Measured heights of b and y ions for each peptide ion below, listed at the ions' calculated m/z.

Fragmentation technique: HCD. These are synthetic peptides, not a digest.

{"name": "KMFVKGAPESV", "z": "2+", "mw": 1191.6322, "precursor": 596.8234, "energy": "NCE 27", "Mz": [118.086, 205.118, 260.143, 407.211, 431.214, 494.768, 506.280, 538.284, 559.272, 687.367, 691.396, 762.433, 786.436, 859.486, 933.504, 988.528, 1064.544, 1075.560], "intensity": [7, 49, 16, 12, 69, 43, 16, 66, 9, 33, 6, 55, 30, 9, 100, 46, 100, 15], "label": ["y1", "y2", "b2", "b3", "y4", "b9²⁺", "b4", "b10²⁺", "y6", "y7", "b6", "b7", "y8", "b8", "y9", "b9", "y10", "b10"]}

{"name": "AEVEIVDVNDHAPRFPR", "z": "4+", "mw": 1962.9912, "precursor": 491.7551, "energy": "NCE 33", "Mz": [175.119, 201.087, 272.172, 300.155, 336.701, 370.525, 372.219, 403.548, 419.240, 429.198, 440.749, 441.890, 474.913, 498.262, 512.607, 542.282, 555.284, 597.300, 604.818, 662.331, 672.394, 711.865, 743.431, 768.408, 832.929, 880.490], "intensity": [3, 48, 4, 5, 2, 2, 4, 5, 3, 4, 85, 8, 9, 8, 3, 1, 33, 2, 54, 100, 4, 78, 2, 31, 13, 2], "label": ["y1", "b2", "y2", "b3", "y5²⁺", "y9³⁺", "y6²⁺", "y10³⁺", "y3", "b4", "y7²⁺", "y11³⁺", "y12³⁺", "y8²⁺", "y13³⁺", "b5", "y9²⁺", "b16³⁺", "y10²⁺", "y11²⁺", "y5", "y12²⁺", "y6", "y13²⁺", "y14²⁺", "y7"]}

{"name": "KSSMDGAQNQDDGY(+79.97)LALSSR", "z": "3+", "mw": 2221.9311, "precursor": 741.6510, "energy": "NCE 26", "Mz": [175.119, 262.151, 349.183, 434.207, 460.201, 462.267, 473.723, 524.230, 531.237, 533.304, 549.234, 581.743, 606.255, 639.257, 646.388, 652.780, 667.768, 677.292, 709.801, 773.830, 789.282, 805.351, 845.824, 881.343, 889.418, 895.373, 919.394, 946.439, 1047.452, 1061.466, 1162.479, 1176.493, 1277.506], "intensity": [7, 22, 79, 7, 17, 80, 13, 15, 13, 100, 16, 12, 5, 5, 94, 5, 7, 40, 20, 6, 40, 69, 12, 7, 24, 5, 25, 54, 17, 51, 15, 68, 4], "label": ["y1", "y2", "y3", "b4", "b9²⁺", "y4", "y8²⁺", "b10²⁺", "y9²⁺", "y5", "b5", "b11²⁺", "b6", "b12²⁺", "y6", "y11²⁺", "b13²⁺", "b7", "y12²⁺", "y13²⁺", "b14²⁺", "b8", "b15²⁺", "b16²⁺", "y7", "y16²⁺", "b9", "y8", "b10", "y9", "b11", "y10", "b12"]}

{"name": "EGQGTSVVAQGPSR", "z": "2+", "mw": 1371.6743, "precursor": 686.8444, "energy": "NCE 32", "Mz": [175.119, 187.071, 262.151, 315.130, 359.204, 372.151, 416.225, 473.199, 544.284, 560.231, 593.812, 615.321, 659.299, 714.389, 758.368, 813.458, 900.490, 1001.537, 1058.559, 1186.617], "intensity": [5, 3, 1, 10, 11, 4, 53, 2, 29, 2, 1, 89, 2, 100, 2, 39, 76, 25, 53, 1], "label": ["y1", "b2", "y2", "b3", "y3", "b4", "y4", "b5", "y5", "b6", "y12²⁺", "y6", "b7", "y7", "b8", "y8", "y9", "y10", "y11", "y12"]}

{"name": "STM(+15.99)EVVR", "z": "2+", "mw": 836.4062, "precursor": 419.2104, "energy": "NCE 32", "Mz": [175.119, 189.087, 274.187, 325.171, 336.122, 373.256, 375.694, 465.165, 502.298, 649.334], "intensity": [55, 32, 27, 15, 3, 38, 20, 4, 100, 88], "label": ["y1", "b2", "y2", "y5²⁺", "b3", "y3", "y6²⁺", "b4", "y4", "y5"]}